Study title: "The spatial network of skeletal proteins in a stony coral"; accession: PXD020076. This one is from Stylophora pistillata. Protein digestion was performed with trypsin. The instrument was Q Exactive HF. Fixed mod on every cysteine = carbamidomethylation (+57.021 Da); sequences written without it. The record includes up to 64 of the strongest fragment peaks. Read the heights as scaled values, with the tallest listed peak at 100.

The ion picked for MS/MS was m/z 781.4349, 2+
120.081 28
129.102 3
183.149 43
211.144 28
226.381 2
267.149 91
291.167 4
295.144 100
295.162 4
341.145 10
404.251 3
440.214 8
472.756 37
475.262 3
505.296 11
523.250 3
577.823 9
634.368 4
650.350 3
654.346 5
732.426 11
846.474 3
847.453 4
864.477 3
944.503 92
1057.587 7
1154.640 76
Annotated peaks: y(3) +SGK 291.167, y(4) +L 404.251, y(5) +T 505.296, y(7) +QV 732.426, y(8) +D 847.453, y(9) +P 944.503, y(9) 2+ 472.756, y(11) +PL 1154.640, y(11) 2+ 577.823, y(12) 2+ +I 634.368, b(2) +FF 295.144, y(1)-H2O 129.102, a(2) 267.149, IP-CO internal 183.149, IP internal 211.144, PDQ internal 341.145, PDQV internal 440.214, PLPDQV internal 650.350, PDQVTL internal 654.346, imm. F 120.081
Best hit: FFIPLPDQVTLSGK
Estimated confidence: secure
Mods: none; Formula: C75H116N16O20; Error: +0.0 ppm; Backbone bonds with an ion: 8 of 13; Measured neutral mass: 1560.855 Da